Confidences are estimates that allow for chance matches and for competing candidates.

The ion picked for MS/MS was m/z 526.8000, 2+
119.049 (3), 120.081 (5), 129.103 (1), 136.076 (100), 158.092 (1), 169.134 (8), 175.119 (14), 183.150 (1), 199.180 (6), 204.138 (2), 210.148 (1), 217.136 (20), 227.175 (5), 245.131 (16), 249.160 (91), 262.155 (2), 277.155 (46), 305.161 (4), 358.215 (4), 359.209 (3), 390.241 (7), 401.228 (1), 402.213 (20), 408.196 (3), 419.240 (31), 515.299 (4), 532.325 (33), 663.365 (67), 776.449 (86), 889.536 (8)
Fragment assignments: 136.076 imm Y | 249.160 a2 | 776.449 y6 | 663.365 y5 | 277.155 b2 | 532.325 y4 | 419.240 y3 | 217.136 int IM-CO | 402.213 y3-NH3 | 245.131 int IM | 175.119 y1 | 889.536 y7 | 390.241 b3 | 199.180 int LI-CO | 120.081 imm F | 227.175 int LI | 358.215 int LIM | 305.161 y2-NH3 | 515.299 y4-NH3 | 401.228 y3-H2O | 158.092 y1-NH3
Peptide call: YLIMLPFR - high
Formula: C52H81N11O10S
Explained intensity: 96%
Cleavages seen: 6 of 7
Organism: Homo sapiens

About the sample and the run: Sample source (organism): Homo sapiens. Acquired with HCD fragmentation.